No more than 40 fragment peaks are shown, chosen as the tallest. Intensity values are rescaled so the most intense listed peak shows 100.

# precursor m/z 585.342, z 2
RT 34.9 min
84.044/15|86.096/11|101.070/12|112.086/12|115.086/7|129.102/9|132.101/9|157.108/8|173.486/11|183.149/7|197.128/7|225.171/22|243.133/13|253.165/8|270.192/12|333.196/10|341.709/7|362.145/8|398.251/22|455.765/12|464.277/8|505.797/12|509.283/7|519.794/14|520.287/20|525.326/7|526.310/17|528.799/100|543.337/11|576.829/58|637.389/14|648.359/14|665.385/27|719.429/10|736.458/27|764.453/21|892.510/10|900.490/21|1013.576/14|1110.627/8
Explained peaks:
- 132.101: y1 +L
- 900.490: y7
- 1013.576: y8 +L
- 270.192: b2 +RL
- 398.251: b3 +Q
- 526.310: b4 +Q
- 341.709: b5++ +R
- 519.794: b8++ +VQE
- 243.133: y2-H2O
- 253.165: b2-NH3
- 509.283: b4-NH3
- 665.385: b5-NH3
- 333.196: b5-NH3++
- 764.453: b6-NH3
- 892.510: b7-NH3
- 576.829: precursor-NH3++
- 84.044: imm. E-H2O
- 86.096: imm. L/I
- 101.070: imm. Q
- 112.086: imm. R-NH3
Assignment: RLQQRVQEL [high, 99%]
Mods: none; Formula: C49H88N18O15; Theoretical neutral mass: 1168.6677 Da; Matched intensity: 50%; Bond coverage: 6 of 8; Organism: Homo sapiens; Precursor neutral mass: 1168.669 Da; Order taken from the database: V6-E8

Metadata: Taxonomy: Homo sapiens. Sample details: run type: fraction series; strain: SK-N-MC expressing HLA-A*02:01; material: cells; health: Ewing sarcoma; treatment: interferon gamma; dose: 100 IU/mL; time: 24 h; extract: HLA class I peptides (bb7.2 immunoprecipitation); fraction: 4. The experiment did not involve protease digestion of the sample. MS/MS on Orbitrap Fusion, fragmentation by HCD.